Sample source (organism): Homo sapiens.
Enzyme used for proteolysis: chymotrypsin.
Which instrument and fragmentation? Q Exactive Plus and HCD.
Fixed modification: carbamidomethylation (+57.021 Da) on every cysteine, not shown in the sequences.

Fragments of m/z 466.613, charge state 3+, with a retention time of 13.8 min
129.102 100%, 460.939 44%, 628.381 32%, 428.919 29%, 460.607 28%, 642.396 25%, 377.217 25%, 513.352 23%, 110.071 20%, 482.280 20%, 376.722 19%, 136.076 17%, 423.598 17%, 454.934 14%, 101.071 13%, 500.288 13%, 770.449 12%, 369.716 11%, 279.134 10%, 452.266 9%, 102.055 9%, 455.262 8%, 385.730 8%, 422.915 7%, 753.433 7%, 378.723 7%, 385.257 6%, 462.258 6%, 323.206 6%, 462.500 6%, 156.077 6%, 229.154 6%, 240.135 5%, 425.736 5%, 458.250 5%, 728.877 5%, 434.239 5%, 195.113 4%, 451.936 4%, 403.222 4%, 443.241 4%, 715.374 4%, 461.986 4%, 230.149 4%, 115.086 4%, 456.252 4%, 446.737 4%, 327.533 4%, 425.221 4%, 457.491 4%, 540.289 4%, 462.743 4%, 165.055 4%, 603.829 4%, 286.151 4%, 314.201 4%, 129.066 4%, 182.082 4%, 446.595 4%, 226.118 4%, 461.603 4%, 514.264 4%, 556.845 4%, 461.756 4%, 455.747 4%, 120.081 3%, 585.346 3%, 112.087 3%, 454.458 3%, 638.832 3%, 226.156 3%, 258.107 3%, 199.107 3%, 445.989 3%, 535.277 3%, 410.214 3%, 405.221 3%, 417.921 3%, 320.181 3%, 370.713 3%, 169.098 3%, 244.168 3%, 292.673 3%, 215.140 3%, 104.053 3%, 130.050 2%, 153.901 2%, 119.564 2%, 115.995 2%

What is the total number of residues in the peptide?
11 residues long.

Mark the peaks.
229.154: y2
385.257: y3
513.352: y4
642.396: y5
770.449: y6
385.730: y6++
556.845: y9++
423.598: y10+++
286.151: b2
500.288: b4
628.381: b5
378.723: b6++
443.241: b7++
585.346: b9++
753.433: y6-NH3
376.722: y6-H2O++
377.217: y6-NH3++
482.280: b4-H2O
369.716: b6-H2O++
434.239: b7-H2O++
102.055: a1
460.607: parent-H2O+++
460.939: parent-NH3+++
215.140: internal-LT
230.149: internal-TK
258.107: internal-QE
101.071: imm(Q)
112.087: imm(R-NH3)

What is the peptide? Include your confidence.
ERLTKQEKRPL, firm